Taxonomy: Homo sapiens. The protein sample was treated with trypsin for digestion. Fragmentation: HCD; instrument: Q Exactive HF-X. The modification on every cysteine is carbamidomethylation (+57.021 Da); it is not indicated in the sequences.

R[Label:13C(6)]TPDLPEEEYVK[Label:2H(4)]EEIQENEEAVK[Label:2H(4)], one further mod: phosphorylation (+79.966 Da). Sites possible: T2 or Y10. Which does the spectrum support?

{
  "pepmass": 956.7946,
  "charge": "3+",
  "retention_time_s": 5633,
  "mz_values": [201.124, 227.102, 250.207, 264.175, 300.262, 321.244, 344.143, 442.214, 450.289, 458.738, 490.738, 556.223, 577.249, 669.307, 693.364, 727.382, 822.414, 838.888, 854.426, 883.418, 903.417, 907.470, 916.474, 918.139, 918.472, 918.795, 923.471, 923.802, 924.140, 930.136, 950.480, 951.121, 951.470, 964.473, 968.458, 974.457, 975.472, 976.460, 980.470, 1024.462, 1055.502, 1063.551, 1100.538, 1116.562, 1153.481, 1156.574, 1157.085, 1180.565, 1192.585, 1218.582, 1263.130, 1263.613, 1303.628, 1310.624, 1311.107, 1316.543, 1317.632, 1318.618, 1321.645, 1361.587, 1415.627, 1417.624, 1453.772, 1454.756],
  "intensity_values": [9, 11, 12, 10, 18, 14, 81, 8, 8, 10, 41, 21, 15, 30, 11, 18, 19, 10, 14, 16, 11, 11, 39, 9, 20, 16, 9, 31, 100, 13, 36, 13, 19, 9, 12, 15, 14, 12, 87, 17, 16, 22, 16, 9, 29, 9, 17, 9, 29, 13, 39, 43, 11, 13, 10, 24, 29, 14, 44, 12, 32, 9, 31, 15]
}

The modification is on T2: R[Label:13C(6)]T[Phospho]PDLPEEEYVK[Label:2H(4)]EEIQENEEAVK[Label:2H(4)]. Checked against b(2) at 344.143, b(5) at 669.307 and y(21)++ at 1263.130: T2 fits, no fit for Y10.

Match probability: 99%
Annotation:
  250.21 y(2)
  321.24 y(3)
  450.29 y(4)
  693.36 y(6)
  822.41 y(7)
  950.48 y(8)
  1063.55 y(9)
  1192.59 y(10)
  1321.65 y(11)
  1453.77 y(12)
  727.38 y(12)++
  1100.54 y(18)++
  1157.09 y(19)++
  1263.13 y(21)++
  344.14 b(2)
  556.22 b(4)
  669.31 b(5)
  1024.46 b(8)
  1153.48 b(9)
  577.25 b(9)++
  1316.54 b(10)
  1415.63 b(11)
  838.89 b(13)++
  903.42 b(14)++
  1303.63 y(11)-H2O
  1055.50 b(9)-H3PO4
  1218.58 b(10)-H3PO4
  1317.63 b(11)-H3PO4
  854.43 b(14)-H3PO4++
  1310.62 b(22)-H3PO4++
  924.14 precursor-H3PO4+++
  951.12 precursor-NH3+++
  227.10 int PE